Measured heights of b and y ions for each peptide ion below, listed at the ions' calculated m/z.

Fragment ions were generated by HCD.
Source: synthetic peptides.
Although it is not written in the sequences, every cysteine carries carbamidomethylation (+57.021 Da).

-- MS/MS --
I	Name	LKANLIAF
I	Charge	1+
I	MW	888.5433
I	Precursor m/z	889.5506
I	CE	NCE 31
242.186: 20.0 = b2
313.223: 22.0 = b3
427.266: 57.0 = b4
540.350: 100.0 = b5
653.434: 98.0 = b6
724.472: 62.0 = b7

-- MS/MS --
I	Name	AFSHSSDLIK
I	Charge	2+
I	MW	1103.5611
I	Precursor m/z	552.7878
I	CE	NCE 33
147.113: 89.0 = y1
219.113: 32.0 = b2
260.197: 22.0 = y2
306.145: 8.0 = b3
366.651: 2.0 = b7++
373.281: 21.0 = y3
400.219: 58.0 = y7++
423.193: 1.0 = b8++
443.204: 11.0 = b4
443.735: 100.0 = y8++
517.269: 32.0 = y9++
530.236: 10.0 = b5
575.340: 15.0 = y5
617.268: 2.0 = b6
662.372: 62.0 = y6
732.295: 44.0 = b7
799.431: 28.0 = y7
845.379: 60.0 = b8
886.463: 57.0 = y8
958.463: 16.0 = b9
1033.531: 1.0 = y9

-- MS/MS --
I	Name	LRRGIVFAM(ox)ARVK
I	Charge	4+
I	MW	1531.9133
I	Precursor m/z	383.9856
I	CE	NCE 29
147.113: 28.0 = y1
213.650: 5.0 = b3++
237.163: 3.0 = y4++
242.161: 3.0 = b4++
246.181: 5.0 = y2
298.703: 6.0 = b5++
310.681: 5.0 = y5++
346.200: 3.0 = y6++
348.237: 64.0 = b6++
402.282: 12.0 = y3
419.734: 11.0 = y7++
421.772: 91.0 = b7++
429.920: 57.0 = b11+++
457.290: 100.0 = b8++
462.943: 7.0 = b12+++
473.319: 38.0 = y4
530.808: 3.0 = b9++
566.326: 4.0 = b10++
620.355: 7.0 = y5
691.392: 6.0 = y6

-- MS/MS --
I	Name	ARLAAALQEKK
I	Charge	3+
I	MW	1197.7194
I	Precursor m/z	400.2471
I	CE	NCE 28
138.108: 2.0 = y2++
147.113: 11.0 = y1
206.637: 2.0 = b4++
242.156: 9.0 = b5++
266.658: 4.0 = y4++
275.208: 24.0 = y2
277.674: 9.0 = b6++
323.200: 20.0 = y5++
334.216: 4.0 = b7++
341.230: 6.0 = b3
358.719: 9.0 = y6++
394.237: 4.0 = y7++
404.250: 15.0 = y3
412.267: 24.0 = b4
483.304: 56.0 = b5
532.309: 33.0 = y4
554.341: 100.0 = b6
645.393: 16.0 = y5
667.425: 13.0 = b7
716.430: 6.0 = y6
787.467: 1.0 = y7
795.484: 2.0 = b8
924.526: 2.0 = b9

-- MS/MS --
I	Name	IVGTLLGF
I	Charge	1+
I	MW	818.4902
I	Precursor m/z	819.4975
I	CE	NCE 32
166.086: 9.5 = y1
213.160: 47.6 = b2
223.108: 16.7 = y2
270.181: 17.9 = b3
336.192: 28.6 = y3
371.229: 100.0 = b4
449.276: 9.5 = y4
484.313: 88.1 = b5
597.397: 15.5 = b6

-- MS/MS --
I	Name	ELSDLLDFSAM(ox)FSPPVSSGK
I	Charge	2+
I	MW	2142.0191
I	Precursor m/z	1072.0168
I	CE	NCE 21
204.134: 6.0 = y2
291.166: 8.0 = y3
378.198: 24.0 = y4
445.193: 5.0 = b4
558.277: 11.0 = b5
574.320: 4.0 = y6
671.361: 100.0 = b6
758.404: 25.0 = y8
786.388: 10.0 = b7
905.473: 16.0 = y9
933.456: 13.0 = b8
1020.488: 5.0 = b9
1052.508: 14.0 = y10
1123.545: 15.0 = y11
1210.577: 35.0 = y12
1238.561: 9.0 = b11
1357.646: 17.0 = y13
1385.629: 10.0 = b12
1472.661: 64.0 = b13
1585.757: 9.0 = y15

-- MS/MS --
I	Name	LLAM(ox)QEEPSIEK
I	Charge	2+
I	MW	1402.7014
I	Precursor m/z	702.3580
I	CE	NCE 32
147.113: 11.0 = y1
227.175: 9.0 = b2
276.155: 7.0 = y2
298.213: 4.0 = b3
389.239: 2.0 = y3
445.248: 3.0 = b4
553.755: 3.0 = y9++
573.324: 18.0 = y5
589.274: 3.0 = y10++
702.367: 100.0 = y6
831.409: 9.0 = y7
959.468: 10.0 = y8
1015.477: 3.0 = b9
1106.503: 6.0 = y9
1177.541: 6.0 = y10
1290.625: 1.0 = y11